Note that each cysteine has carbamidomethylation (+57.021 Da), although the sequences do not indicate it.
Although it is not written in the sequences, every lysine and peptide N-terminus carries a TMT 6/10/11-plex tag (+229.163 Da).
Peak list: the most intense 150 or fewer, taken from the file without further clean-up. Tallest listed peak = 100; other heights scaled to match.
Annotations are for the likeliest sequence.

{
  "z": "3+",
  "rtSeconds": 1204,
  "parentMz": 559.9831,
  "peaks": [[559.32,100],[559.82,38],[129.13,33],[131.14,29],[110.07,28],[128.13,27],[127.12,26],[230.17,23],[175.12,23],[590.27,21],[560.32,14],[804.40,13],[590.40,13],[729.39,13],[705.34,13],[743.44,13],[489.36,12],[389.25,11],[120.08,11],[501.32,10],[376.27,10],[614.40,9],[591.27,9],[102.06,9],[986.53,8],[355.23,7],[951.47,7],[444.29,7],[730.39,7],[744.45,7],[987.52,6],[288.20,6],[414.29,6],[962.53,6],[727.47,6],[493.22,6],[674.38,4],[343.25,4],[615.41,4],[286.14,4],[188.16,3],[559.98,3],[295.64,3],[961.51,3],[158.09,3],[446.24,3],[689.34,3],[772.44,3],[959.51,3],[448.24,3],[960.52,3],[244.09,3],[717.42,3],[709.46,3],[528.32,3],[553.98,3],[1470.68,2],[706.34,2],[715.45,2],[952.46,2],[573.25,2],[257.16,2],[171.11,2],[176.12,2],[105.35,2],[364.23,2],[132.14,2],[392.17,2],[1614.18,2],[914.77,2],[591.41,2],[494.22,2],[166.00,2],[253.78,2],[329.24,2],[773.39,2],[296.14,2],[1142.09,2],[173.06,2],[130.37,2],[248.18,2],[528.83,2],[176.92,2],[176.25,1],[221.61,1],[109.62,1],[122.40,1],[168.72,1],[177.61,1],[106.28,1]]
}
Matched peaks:
m/z 376.27: y1 +K
m/z 489.36: y2 +L
m/z 590.40: y3 +T
m/z 727.47: y4 +H
m/z 364.23: y4++
m/z 448.24: b1 +W[Dioxidation]
m/z 705.34: b4 +GAE
m/z 804.40: b5 +V
m/z 951.47: b6 +F
m/z 709.46: y4-H2O
m/z 355.23: y4-H2O++
m/z 553.98: precursor-H2O+++
m/z 102.06: E immonium
m/z 110.07: H immonium
m/z 120.08: F immonium
m/z 230.17: cleaved tag
m/z 127.12: reporter
m/z 128.13: reporter
m/z 129.13: reporter
m/z 131.14: reporter
m/z 132.14: reporter M+1
m/z 706.34: b4 M+1
m/z 952.46: b6 M+1
Best hit: W[Dioxidation]GAEVFHTLK
Confidence: 90%
Modified residues: dioxidation on W1
Monoisotopic mass: 1676.9292 Da
Bond coverage: 7 of 9
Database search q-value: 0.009
From protein: Enolase (eno, A0A3T1CIR8)
Protein positions: 182-191
Protein's organism: Qipengyuania flava
Order taken from the database: G2-E4

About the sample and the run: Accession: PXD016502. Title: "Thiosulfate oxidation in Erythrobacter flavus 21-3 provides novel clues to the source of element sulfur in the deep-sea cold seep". Taxonomy: Qipengyuania flava. Sample details: strain: 21-3; genome: CP032228; material: cells; genotype: wild type; medium: 2216E marine broth in artificial seawater. Protease used: trypsin. Mass spectrometer: Q Exactive Plus. Fragmentation method: HCD.